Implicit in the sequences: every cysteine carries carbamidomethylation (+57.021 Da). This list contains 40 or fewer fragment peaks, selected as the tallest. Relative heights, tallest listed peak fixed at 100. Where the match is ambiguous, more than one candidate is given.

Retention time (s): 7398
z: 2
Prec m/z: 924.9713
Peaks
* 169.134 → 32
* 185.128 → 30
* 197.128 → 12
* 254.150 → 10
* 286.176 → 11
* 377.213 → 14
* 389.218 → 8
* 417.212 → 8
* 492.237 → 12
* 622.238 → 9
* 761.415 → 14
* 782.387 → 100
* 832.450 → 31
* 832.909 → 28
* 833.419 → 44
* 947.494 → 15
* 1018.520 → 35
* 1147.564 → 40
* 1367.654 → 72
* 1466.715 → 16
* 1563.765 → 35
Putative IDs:
1. IATPVGYEADAGVLDTTR (confident, 99%)
PTMs: none | Molecular formula: C80H129N21O29 | Calculated monoisotopic mass: 1847.9265 Da | Cleavages seen: 11 of 17 | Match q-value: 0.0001 | Order not fixed by the main ion series: I1-A2, G6-Y7, G12-L14, T16-R18
What each peak is:
m/z 782.387: y15++
m/z 1367.654: y13
m/z 1147.564: y11
m/z 1018.520: y10
m/z 1563.765: y15
m/z 169.134: int PV-CO
m/z 832.450: y8
m/z 185.128: b2
m/z 832.909: y16++
m/z 1466.715: y14
m/z 947.494: y9
m/z 377.213: y3
m/z 761.415: y7
m/z 197.128: int PV
m/z 492.237: y4
m/z 286.176: b3
m/z 254.150: int PVG
m/z 417.212: int PVGY

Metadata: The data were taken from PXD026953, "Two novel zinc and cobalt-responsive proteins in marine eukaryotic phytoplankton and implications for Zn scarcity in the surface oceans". Recorded for this sample: organism: Thalassiosira pseudonana; strain: CCMP1335; material: whole cells; treatment: zinc added (no cobalt); time: log phase; medium: EDTA-buffered trace metal seawater medium. Proteins were subjected to digestion with trypsin. Spectrometer: Q Exactive.